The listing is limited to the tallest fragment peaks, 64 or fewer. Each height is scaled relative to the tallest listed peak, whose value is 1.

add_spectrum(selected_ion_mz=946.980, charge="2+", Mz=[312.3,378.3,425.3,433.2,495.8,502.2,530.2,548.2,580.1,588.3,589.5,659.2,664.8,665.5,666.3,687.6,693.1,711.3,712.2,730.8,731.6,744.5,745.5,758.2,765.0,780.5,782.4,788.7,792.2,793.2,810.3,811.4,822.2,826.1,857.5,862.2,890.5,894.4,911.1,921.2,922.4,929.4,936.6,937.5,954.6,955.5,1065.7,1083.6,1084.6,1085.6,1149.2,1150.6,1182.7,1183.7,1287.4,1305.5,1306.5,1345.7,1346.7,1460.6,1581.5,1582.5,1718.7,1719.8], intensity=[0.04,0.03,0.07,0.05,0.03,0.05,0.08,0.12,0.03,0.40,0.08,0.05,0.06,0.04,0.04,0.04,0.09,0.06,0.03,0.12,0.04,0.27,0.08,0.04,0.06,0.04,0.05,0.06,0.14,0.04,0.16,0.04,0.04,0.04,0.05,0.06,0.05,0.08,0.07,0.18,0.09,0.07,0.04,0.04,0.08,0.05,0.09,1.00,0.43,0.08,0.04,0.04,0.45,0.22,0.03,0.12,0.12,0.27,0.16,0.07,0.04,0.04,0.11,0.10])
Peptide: LGFDDYVEPLGVYLHR, probability 99%
Calculated monoisotopic mass: 1891.9468 Da | Share of listed intensity explained: 74% | Backbone bonds with an ion: 12 of 15 | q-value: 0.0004 | Protein: HAP3 subunit of HAP complex (OsHAP3E, Q6ZFM9) | Residues: 103-118 | Precursor neutral mass: 1891.945 Da
Explained peaks: y9 1083.6, y10 1182.7, y9+i 1084.6, y4 588.3, y6 744.5, y11 1345.7, y10+i 1183.7, y11+i 1346.7, b7 810.3, b12 1305.5, y12(2+) 730.8, b12+i 1306.5, b5 548.2, b15 1718.7, b15+i 1719.8, y9-H2O 1065.7, y6+i 745.5, y8 954.6, b5-H2O 530.2, y4+i 589.5, y3 425.3, y12 1460.6, b6 711.3, y15(2+) 890.5, y7 857.5, a7 782.4, y8+i 955.5, b4 433.2, y8-H2O 936.6, b7+i 811.4, y2 312.3, b6+i 712.2

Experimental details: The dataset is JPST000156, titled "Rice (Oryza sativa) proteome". Source species: Oryza sativa. Conditions of this sample: material: undifferentiated cultured cells; extract: tryptic digest. The enzyme used for digestion was trypsin. Data acquired on LTQ Orbitrap. Fragment m/z values are accurate only to about 0.5.